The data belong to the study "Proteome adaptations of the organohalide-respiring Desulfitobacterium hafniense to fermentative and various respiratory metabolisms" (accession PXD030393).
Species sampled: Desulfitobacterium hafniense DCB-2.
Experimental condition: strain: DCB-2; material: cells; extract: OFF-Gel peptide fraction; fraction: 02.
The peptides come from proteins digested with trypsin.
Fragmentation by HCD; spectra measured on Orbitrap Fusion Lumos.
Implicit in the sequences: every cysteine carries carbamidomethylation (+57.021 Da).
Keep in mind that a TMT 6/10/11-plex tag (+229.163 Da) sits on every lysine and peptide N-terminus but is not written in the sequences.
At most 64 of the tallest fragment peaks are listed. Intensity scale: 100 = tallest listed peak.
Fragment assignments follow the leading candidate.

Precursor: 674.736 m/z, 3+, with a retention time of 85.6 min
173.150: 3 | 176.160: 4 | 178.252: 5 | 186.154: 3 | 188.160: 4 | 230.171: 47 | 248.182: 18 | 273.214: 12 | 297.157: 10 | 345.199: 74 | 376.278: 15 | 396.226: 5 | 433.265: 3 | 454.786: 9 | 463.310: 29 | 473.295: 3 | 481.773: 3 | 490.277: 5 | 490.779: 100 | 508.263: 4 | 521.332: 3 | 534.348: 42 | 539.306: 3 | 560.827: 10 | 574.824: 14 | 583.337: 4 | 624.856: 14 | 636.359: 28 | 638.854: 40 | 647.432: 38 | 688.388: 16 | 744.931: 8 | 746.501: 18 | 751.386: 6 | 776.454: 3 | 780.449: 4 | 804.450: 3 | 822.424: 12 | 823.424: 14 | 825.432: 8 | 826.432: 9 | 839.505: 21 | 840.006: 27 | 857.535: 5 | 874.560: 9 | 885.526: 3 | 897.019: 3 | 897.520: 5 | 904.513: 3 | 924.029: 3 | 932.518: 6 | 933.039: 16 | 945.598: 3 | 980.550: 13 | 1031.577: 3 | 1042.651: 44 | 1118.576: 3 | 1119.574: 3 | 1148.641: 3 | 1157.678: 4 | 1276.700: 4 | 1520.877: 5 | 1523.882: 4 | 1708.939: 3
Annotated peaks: y1 = 376.278, y2 = 463.310, y3 = 534.348, y4 = 647.432, y5 = 746.501, y6 = 874.560, y7 = 945.598, y8 = 1042.651, y9 = 1157.678, y11++ = 839.505, b1 = 345.199, b2 = 508.263, b3++ = 433.265, b4 = 980.550, b4++ = 490.779, b5++ = 539.306, b6 = 1148.641, b6++ = 574.824, b7 = 1276.700, b7++ = 638.854, b8++ = 688.388, b9++ = 744.931, b10++ = 780.449, y6-NH3 = 857.535, b4-H2O++ = 481.773, int. PAQ = 297.157, int. PAQV = 396.226, int. KD = 473.295, int. YK = 521.332, int. YKD = 636.359, cleaved tag = 230.171, y11++ M+1 = 840.006
Peptide call: N[+0.9840]YKDPAQVLASK 99%
PTMs: deamidation on N1; Chemical formula: C83[13C]12H155N18[15N]3O26; Theoretical neutral mass: 2021.1766 Da; Explained intensity: 76%; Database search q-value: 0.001; Order not fixed by the main ion series: none